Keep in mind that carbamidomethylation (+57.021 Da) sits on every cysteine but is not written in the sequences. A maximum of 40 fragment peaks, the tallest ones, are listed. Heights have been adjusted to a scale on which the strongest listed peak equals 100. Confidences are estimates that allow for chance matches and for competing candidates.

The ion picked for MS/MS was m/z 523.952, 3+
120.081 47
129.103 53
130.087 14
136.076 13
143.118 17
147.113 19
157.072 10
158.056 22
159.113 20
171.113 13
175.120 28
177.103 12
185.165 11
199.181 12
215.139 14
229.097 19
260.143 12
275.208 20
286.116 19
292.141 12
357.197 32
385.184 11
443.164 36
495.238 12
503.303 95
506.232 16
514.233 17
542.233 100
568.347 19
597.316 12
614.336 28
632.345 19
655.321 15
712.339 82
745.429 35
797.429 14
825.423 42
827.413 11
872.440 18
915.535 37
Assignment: [Acetyl]-DNNGVIGLLEPMKK
Probability: 90%
Monoisotopic mass: 1568.8232 Da; Bonds covered: 6 of 13; From protein: Regulator of chromosome condensation (RCC1, P18754); Observed mass: 1568.834 Da
Peaks accounted for:
120.081 47 unknown
129.103 53 y1-H2O
130.087 14 y1-NH3
136.076 13 unknown
143.118 17 unknown
147.113 19 y1
157.072 10 unknown
158.056 22 unknown
159.113 20 unknown
171.113 13 unknown
175.120 28 unknown
177.103 12 unknown
185.165 11 unknown
199.181 12 unknown
215.139 14 unknown
229.097 19 unknown
260.143 12 unknown
275.208 20 y2
286.116 19 int. NNG
292.141 12 unknown
357.197 32 int. PMK
385.184 11 int. NNGV
443.164 36 unknown
495.238 12 unknown
503.303 95 y4
506.232 16 unknown
514.233 17 unknown
542.233 100 unknown
568.347 19 unknown
597.316 12 unknown
614.336 28 y5-H2O
632.345 19 y5
655.321 15 unknown
712.339 82 unknown
745.429 35 y6
797.429 14 unknown
825.423 42 unknown
827.413 11 unknown
872.440 18 unknown
915.535 37 y8

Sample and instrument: Species of origin: Homo sapiens. Sample conditions: run type: fraction series; strain: HEK293; material: cells; dose: 250 µg peptide; fraction: 05. The peptides come from proteins digested with trypsin. The method of fragmentation was HCD.